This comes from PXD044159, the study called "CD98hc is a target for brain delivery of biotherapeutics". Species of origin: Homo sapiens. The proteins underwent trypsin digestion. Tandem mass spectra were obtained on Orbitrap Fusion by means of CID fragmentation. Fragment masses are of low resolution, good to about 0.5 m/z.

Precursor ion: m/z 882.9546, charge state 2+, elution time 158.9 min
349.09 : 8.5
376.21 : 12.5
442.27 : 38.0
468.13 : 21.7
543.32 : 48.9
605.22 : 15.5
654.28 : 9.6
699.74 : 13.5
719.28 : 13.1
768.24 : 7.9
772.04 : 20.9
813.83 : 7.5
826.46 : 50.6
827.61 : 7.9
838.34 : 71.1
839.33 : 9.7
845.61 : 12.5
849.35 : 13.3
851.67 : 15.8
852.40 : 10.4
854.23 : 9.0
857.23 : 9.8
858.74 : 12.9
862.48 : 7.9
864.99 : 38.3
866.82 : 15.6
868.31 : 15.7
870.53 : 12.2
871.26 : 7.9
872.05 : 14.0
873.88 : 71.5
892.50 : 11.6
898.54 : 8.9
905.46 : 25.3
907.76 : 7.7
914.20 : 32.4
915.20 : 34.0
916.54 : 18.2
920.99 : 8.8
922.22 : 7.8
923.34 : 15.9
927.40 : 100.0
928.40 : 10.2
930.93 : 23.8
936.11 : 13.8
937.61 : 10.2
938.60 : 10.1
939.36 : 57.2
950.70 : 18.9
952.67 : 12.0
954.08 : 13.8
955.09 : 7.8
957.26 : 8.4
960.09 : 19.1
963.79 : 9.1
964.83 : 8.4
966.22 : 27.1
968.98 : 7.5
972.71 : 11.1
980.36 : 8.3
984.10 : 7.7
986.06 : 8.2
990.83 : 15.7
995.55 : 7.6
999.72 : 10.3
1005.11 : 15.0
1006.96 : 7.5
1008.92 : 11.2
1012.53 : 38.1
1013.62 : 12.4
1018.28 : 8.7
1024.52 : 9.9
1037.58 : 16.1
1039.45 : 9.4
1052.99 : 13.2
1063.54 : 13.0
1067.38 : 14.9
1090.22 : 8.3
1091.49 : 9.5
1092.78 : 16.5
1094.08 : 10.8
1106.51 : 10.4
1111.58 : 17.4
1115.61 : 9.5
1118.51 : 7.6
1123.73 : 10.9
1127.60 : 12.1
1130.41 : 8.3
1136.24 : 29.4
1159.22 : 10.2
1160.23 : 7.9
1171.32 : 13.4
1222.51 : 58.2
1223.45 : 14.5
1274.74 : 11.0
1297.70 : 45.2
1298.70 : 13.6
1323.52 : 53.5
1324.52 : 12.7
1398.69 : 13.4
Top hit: [TMT6plex]-LVTPGETPSWTGSGF - 99%
Mods: a TMT 6/10/11-plex tag on the N-terminus | Formula: C78[13C]4H122N17[15N]O25 | Calculated mass: 1763.8933 Da | Neutral mass: 1763.895 Da | Specificity: one end was not made by the enzyme | Residues the ladder does not order: L1-V2, P4-E6, G12-F15
Assignments: 927.40 -> b(7) | 873.88 -> precursor-H2O++ | 838.34 -> y(8) | 1222.51 -> y(12) | 939.36 -> y(9) | 1323.52 -> y(13) | 826.46 -> b(6) | 543.32 -> b(3) | 1297.70 -> b(10) | 442.27 -> b(2) | 468.13 -> y(5) | 1111.58 -> b(9) | 1223.45 -> y(12) 13C | 1298.70 -> b(10) 13C | 1398.69 -> b(11) | 1324.52 -> y(13) 13C | 928.40 -> b(7) 13C | 1024.52 -> b(8) | 839.33 -> y(8) 13C | 654.28 -> y(6) | 349.09 -> y(4)-H2O | 827.61 -> b(6) 13C